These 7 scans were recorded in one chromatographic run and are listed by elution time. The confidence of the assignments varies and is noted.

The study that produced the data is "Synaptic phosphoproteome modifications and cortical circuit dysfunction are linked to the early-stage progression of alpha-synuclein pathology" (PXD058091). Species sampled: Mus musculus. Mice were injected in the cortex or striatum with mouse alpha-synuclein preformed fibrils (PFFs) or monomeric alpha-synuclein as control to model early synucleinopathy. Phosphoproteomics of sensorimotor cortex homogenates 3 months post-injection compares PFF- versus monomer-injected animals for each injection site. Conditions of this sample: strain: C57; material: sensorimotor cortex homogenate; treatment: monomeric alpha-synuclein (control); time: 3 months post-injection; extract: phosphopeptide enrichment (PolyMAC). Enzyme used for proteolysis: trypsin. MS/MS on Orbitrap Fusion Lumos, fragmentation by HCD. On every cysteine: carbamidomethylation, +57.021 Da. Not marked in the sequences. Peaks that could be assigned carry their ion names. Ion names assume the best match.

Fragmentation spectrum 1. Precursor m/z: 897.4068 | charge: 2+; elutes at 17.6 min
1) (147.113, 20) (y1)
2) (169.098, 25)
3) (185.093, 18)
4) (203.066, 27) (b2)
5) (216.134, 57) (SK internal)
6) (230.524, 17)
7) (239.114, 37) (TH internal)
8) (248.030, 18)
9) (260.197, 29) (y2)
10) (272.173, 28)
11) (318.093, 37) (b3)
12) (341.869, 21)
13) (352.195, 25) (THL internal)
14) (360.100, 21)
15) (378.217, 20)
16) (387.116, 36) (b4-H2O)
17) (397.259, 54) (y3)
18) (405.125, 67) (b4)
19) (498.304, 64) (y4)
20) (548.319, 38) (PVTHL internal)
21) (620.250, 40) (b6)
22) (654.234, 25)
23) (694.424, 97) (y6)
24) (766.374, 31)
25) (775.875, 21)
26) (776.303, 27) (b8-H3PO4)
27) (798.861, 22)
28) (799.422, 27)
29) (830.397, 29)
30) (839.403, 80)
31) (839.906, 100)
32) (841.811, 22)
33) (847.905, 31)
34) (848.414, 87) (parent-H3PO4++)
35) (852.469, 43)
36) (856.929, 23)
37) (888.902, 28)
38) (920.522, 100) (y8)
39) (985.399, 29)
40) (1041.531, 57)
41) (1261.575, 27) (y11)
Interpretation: SDDSKSSS[+79.9663]PEPVTHLK 0.85; else SDDSKSS[+79.9663]SPEPVTHLK 0.10; else SDDSKS[+79.9663]SSPEPVTHLK 0.05
Precursor error: +6.1 ppm | Matched intensity: 54% | Protein: Rho GTPase-activating protein 1 (Arhgap1, Q5FWK3)

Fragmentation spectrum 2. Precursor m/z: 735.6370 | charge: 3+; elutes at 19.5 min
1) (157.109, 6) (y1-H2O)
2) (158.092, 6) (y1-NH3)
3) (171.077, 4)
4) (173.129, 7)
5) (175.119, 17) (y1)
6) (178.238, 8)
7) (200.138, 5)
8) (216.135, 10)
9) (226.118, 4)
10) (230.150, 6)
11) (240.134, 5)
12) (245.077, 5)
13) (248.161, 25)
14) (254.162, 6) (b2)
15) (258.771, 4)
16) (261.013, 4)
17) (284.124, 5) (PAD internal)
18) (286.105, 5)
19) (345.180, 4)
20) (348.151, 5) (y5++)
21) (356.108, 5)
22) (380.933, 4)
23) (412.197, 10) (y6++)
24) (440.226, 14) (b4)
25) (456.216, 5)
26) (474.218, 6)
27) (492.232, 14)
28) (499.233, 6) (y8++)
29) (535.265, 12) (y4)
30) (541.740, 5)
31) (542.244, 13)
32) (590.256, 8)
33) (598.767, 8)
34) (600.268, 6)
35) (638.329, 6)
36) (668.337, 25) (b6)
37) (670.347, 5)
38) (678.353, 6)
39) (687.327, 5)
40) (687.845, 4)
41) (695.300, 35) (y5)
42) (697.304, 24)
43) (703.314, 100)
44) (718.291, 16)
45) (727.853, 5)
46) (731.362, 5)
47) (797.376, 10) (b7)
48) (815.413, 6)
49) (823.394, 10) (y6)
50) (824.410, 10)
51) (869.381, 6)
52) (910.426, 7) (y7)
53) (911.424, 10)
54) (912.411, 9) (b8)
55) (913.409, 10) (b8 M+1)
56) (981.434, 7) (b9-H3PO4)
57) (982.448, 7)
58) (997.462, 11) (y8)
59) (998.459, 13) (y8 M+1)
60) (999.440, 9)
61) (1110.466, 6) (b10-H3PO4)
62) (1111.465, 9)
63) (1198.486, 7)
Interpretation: RPADLDEDS[+79.9663]ESSKCCSIR 0.90; else RPADLDEDSES[+79.9663]SKCCSIR 0.05
Precursor error: +0.8 ppm | Matched intensity: 36% | Protein: Frmpd3 (Frmpd3, A0A3G0YW97)

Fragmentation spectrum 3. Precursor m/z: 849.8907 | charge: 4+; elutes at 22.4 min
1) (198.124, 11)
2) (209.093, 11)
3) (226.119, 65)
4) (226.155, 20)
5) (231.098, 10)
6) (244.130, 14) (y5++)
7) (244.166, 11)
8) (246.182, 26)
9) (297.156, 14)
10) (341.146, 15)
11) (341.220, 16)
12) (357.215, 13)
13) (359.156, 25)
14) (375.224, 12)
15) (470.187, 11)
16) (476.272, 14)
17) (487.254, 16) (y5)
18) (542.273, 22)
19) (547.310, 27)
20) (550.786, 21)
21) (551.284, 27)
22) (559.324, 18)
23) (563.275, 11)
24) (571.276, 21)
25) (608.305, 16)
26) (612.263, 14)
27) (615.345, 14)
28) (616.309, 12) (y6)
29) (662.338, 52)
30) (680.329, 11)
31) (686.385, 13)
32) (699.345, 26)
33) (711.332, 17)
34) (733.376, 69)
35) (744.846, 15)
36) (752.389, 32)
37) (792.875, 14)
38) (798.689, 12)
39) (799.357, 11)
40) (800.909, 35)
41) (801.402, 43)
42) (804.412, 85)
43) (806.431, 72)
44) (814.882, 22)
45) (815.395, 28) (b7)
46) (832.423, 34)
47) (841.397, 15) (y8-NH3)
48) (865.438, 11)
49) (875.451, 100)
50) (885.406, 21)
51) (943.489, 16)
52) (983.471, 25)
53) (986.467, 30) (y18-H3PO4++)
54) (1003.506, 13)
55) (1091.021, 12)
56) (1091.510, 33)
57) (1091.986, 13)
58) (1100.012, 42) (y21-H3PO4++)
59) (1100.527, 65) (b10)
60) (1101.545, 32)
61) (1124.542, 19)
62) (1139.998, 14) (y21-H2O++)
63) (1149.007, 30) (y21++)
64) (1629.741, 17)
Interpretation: [+42.0106]-TTRGLEDLDGGLGS[+79.9663]CLPSDDLPFLEEPASGR 0.30; else [+42.0106]-TTRGLEDLDGGLGSCLPS[+79.9663]DDLPFLEEPASGR 0.20; else none of these 0.50

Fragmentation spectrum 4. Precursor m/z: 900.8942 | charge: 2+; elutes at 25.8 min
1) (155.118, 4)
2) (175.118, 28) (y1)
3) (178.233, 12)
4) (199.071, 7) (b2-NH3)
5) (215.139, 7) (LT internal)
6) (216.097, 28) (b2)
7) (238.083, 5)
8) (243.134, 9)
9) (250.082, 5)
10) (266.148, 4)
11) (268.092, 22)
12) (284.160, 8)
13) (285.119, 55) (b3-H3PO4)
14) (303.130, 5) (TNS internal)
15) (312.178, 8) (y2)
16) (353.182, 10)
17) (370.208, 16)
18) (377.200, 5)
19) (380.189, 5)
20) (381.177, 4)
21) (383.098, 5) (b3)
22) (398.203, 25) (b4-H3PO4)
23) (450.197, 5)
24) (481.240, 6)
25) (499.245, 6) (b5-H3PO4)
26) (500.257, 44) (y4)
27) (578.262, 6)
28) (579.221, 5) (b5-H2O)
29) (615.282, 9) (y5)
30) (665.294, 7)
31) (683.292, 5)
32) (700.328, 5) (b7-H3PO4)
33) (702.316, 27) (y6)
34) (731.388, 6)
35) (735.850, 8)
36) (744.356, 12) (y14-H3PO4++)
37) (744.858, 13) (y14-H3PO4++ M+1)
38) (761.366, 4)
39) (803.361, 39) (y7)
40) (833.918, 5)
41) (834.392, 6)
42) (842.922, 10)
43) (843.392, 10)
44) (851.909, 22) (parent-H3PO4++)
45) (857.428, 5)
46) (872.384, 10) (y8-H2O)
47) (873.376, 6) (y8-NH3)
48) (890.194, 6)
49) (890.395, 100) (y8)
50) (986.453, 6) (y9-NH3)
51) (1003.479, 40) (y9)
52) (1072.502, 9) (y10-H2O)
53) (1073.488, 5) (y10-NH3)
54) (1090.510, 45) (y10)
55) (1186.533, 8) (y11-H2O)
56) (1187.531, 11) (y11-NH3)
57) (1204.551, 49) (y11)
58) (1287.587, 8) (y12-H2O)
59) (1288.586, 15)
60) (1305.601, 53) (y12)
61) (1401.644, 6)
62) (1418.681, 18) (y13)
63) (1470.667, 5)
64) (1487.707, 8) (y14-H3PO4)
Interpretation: SQS[+79.9663]LTNSLSTSDTSHR 0.99
Precursor error: +2.9 ppm | Matched intensity: 76% | Protein: Synapsin-3 (Syn3, Q8JZP2)

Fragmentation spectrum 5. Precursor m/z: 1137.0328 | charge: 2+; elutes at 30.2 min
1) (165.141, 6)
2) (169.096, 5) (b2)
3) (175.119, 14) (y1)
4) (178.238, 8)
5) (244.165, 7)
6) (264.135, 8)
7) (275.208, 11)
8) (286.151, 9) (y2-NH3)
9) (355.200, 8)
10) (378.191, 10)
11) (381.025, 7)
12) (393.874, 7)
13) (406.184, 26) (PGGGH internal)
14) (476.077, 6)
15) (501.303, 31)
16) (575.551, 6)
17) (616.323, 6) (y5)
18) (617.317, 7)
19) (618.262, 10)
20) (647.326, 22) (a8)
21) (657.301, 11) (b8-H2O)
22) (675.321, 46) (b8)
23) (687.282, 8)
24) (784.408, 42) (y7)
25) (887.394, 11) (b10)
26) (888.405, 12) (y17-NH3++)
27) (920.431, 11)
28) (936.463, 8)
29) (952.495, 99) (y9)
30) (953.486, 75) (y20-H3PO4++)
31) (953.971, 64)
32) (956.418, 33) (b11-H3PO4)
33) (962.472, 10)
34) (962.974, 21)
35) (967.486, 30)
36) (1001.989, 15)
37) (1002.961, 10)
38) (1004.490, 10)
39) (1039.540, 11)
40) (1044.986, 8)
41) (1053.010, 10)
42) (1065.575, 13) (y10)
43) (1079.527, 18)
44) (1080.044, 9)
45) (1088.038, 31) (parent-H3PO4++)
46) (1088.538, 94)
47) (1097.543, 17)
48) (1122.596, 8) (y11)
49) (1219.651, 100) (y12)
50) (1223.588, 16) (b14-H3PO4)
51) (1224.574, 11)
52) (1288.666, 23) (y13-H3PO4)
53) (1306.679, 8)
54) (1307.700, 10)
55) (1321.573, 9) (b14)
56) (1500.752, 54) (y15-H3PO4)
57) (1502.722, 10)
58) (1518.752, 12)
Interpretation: APTPGGGHPDS[+79.9663]PGLPAPAGQQQR 0.99
Precursor error: +5.5 ppm | Matched intensity: 56% | Protein: Amyloid-beta A4 precursor protein-binding family A member 1 (Apba1, B2RUJ5)

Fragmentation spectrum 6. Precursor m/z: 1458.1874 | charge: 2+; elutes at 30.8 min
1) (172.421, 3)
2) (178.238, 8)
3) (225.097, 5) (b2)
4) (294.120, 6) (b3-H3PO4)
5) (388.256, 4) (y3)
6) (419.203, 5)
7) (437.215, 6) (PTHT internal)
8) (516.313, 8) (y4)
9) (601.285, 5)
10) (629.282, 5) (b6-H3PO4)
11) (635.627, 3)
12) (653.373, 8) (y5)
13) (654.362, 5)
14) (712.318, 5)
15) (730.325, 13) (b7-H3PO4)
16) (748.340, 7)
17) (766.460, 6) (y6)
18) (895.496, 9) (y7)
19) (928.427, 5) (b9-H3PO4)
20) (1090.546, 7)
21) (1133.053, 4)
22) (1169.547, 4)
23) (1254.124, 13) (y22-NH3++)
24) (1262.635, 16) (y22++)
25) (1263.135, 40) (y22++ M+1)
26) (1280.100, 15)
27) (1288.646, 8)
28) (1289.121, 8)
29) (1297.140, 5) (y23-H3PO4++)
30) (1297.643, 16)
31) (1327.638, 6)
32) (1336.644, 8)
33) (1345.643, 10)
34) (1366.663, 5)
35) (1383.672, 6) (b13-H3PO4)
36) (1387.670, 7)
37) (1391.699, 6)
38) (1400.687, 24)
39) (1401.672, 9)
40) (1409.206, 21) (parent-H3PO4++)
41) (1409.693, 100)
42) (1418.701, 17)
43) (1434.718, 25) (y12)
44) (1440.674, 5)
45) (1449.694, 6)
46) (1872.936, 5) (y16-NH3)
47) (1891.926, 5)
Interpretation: SHS[+79.9663]PTHTPTPETKPPTEDELHQQIK 0.55; else SHSPTHTPT[+79.9663]PETKPPTEDELHQQIK 0.25; else SHSPTHTPTPET[+79.9663]KPPTEDELHQQIK 0.05; else none of these 0.15
Protein: Regulator of G-protein signaling 7 (Rgs7, O54829)

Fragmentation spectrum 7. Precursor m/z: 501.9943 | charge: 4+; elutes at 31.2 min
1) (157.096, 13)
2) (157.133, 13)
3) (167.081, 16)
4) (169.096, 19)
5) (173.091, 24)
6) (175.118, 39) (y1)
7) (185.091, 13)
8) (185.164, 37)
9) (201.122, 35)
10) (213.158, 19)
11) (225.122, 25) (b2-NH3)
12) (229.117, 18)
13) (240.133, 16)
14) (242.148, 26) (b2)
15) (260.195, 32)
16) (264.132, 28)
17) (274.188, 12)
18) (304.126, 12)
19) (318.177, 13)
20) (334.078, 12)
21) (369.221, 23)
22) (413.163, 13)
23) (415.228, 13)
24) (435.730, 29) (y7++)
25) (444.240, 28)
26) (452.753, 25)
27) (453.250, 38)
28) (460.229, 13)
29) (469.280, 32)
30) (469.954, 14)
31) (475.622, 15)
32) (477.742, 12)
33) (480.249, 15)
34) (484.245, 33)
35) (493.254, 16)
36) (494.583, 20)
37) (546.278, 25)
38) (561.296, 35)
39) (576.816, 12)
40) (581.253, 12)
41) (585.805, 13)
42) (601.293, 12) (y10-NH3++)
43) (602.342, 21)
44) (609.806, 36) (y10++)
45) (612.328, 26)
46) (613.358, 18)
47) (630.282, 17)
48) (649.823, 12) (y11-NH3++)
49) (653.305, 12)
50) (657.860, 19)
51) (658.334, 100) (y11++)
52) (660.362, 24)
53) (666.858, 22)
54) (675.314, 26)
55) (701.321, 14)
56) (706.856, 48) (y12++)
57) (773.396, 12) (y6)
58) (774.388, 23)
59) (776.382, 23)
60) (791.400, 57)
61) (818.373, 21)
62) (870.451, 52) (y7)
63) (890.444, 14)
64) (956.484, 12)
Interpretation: IQPSS[+79.9663]PPPNHPSNHLFR 0.75; else IQPS[+79.9663]SPPPNHPSNHLFR 0.15
Protein: Serine/threonine-protein kinase SIK3 (Sik3, Q6P4S6)